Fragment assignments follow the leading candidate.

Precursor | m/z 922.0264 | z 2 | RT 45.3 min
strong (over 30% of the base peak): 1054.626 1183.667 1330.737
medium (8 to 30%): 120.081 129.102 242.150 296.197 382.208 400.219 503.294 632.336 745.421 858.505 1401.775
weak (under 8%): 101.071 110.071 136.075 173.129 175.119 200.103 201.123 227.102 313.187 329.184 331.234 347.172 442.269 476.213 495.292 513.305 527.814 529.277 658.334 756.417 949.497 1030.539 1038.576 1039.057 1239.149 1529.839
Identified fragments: 175.119 y1 +R, 503.294 y5, 632.336 y6 +E, 745.421 y7 +I, 858.505 y8 +L, 1054.626 y10 +PV, 527.814 y10^2+, 1183.667 y11 +E, 1330.737 y12 +F, 1401.775 y13 +A, 1529.839 y14 +Q, 201.123 b2 +LS, 442.269 b4 +IQ, 513.305 b5 +A, 756.417 y14-18^2+, 296.197 b3-18, 495.292 b5-18, 173.129 a2, 200.103 int(QA), 227.102 int(EP), 242.150 int(IQ), 313.187 int(IQA), 329.184 int(SIQ), 347.172 int(QAF), 400.219 int(SIQA), 476.213 int(QAFE), 101.071 Q immonium, 120.081 F immonium
Assignment: LSIQAFEPVLIEGSAIR - highly likely
Modifications: none | Chemical formula: C84H139N21O25 | Monoisotopic mass: 1842.0251 Da | Cleavages seen: 11 of 16 | Species: Akkermansia muciniphila

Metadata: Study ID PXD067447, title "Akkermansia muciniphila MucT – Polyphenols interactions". Sample from Akkermansia muciniphila ATCC BAA-835. Experimental condition: strain: MucT (ATCC BAA-835); material: cells; medium: basal medium; treatment: vehicle control; time: 21 h. enzyme=trypsin. Acquisition: HCD on Orbitrap Exploris 480.